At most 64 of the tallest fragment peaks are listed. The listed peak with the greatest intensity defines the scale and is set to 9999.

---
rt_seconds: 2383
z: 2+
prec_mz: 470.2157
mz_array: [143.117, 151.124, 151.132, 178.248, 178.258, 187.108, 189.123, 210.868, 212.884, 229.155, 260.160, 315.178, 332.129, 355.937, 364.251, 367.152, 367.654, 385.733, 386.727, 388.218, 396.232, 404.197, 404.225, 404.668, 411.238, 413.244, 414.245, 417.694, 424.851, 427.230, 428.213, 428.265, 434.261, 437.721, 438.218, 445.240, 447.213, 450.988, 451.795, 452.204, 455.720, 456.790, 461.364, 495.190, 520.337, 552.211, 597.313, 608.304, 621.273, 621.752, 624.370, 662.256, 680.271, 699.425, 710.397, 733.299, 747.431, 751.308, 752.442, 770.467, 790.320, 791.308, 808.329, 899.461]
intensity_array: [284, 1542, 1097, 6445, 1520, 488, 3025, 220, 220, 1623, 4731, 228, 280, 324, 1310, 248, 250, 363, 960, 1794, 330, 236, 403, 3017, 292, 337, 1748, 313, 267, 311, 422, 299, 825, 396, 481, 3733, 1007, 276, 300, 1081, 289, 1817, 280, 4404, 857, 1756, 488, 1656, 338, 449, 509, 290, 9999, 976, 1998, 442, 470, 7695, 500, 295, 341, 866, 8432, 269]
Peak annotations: b6 (680.271); b8 (808.329); b7 (751.308); y3 (260.160); b4 (495.190); y5 (445.240); y2 (189.123); y4 (388.218); b5 (552.211); y6 (608.304); b8-NH3 (791.308); precursor-CH4SO++ (438.218); b7-H2O (733.299); y5-NH3 (428.213); b8-H2O (790.320); b6-H2O (662.256); b3 (332.129)
Putative peptide: SPM[Oxidation]YGQAGL (99%)
Chemical formula: C40H62N10O14S
Calculated monoisotopic mass: 938.4168 Da
Precursor mass error: +0.1 ppm
Matched intensity: 57%
Cleavages seen: 6 of 8
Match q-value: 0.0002
Source protein: Hepatocyte nuclear factor 3-beta (FOXA2, Q9Y261)
Organism: Homo sapiens
Observed mass: 938.417 Da
Stretches of unproven order: S1-M3

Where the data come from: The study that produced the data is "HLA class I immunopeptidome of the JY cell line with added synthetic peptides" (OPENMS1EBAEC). Species: Homo sapiens. HLA class I immunopeptidome of the JY cell line was measured with synthetic tumor-associated peptides (TUMAPs) spiked in at different amounts. The design is a dilution series of the added peptides with triplicate runs per level. The sample: strain: JY cell line. The peptides went into the measurement without being digested by a protease. For these spectra the fragmentation method was CID.